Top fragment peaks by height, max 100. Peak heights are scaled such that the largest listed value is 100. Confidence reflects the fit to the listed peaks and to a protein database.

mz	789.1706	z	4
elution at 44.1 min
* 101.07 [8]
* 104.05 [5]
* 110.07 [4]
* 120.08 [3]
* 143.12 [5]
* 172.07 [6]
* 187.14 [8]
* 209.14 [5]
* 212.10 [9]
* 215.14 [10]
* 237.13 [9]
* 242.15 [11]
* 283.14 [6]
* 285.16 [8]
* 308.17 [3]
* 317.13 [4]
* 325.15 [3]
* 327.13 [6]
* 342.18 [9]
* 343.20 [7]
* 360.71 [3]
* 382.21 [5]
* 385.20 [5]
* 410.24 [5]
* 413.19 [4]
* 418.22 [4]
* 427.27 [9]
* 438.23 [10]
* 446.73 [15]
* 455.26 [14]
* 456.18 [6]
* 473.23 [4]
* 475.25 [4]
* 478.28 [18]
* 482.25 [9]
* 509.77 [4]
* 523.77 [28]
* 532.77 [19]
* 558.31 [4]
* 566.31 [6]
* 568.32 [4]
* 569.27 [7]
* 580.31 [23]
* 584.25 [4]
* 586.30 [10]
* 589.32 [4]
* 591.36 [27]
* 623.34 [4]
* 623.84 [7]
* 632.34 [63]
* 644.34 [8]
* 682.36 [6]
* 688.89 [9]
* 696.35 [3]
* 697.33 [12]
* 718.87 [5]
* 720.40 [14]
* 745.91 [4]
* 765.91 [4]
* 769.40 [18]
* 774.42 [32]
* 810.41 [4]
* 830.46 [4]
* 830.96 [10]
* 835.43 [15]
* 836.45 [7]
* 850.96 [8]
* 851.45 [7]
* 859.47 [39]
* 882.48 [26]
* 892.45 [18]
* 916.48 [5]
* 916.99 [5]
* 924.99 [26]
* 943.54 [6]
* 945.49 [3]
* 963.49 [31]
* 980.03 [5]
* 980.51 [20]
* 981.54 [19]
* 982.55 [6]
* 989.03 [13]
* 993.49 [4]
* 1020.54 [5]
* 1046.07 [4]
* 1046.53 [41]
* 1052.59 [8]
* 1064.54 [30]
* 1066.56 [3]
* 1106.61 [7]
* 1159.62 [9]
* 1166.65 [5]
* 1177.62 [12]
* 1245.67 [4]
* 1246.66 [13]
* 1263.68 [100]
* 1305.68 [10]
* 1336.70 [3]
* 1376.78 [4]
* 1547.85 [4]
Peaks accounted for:
568.32 y5+
682.36 y6+
769.40 y7+
882.48 y8+
1052.59 y10+
1263.68 y12+
632.34 y12++
688.89 y13++
745.91 y14++
774.42 y15++
830.96 y16++
859.47 y17++
924.99 y18++
989.03 y19++
237.13 b2+
308.17 b3+
478.28 b5+
591.36 b6+
720.40 b7+
360.71 b7++
835.43 b8+
418.22 b8++
892.45 b9+
446.73 b9++
963.49 b10+
482.25 b10++
1064.54 b11+
532.77 b11++
1177.62 b12+
589.32 b12++
1305.68 b13+
718.87 b14++
1245.67 y12-H2O+
1246.66 y12-NH3+
623.34 y12-H2O++
623.84 y12-NH3++
765.91 y15-NH3++
850.96 y17-NH3++
916.48 y18-NH3++
980.51 y19-NH3++
945.49 b10-H2O+
1046.53 b11-H2O+
523.77 b11-H2O++
1159.62 b12-H2O+
580.31 b12-H2O++
644.34 b13-H2O++
209.14 a2+
172.07 GN internal
187.14 TL-CO internal
212.10 PN internal
215.14 TL internal
242.15 LQ internal
283.14 PNA internal
285.16 IGN internal
317.13 QMG internal
342.18 GIGN internal
343.20 TLQ internal
382.21 GNIP internal
101.07 imm(Q)
104.05 imm(M)
110.07 imm(H)
Peptide candidates:
1. HVAGLIEDGATLQMGIGNIPNAVLSNLGNHK (0.99)
Matched intensity: 79%
Cleavages seen: 22 of 30
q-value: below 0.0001
Protein: Acetyl-CoA hydrolase/transferase (Celly_2056, F0REA3)
Protein's organism: Cellulophaga lytica
Likely also present: ELTEYLELLEQAK (2+, m/z 789.92): b4+ 473.23, y4+ 475.25, y7+ 830.46, y9+ 1106.61, y11+ 1336.70

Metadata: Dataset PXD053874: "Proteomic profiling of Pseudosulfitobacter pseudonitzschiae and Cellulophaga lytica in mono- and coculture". Species listed for the study: Cellulophaga lytica and Pseudosulfitobacter pseudonitzschiae. Recorded for this sample: material: cells from agar colonies; medium: RMAR agar (1.2% agar). Protein digestion was performed with trypsin. How were the spectra acquired? On Orbitrap Exploris 480, using HCD.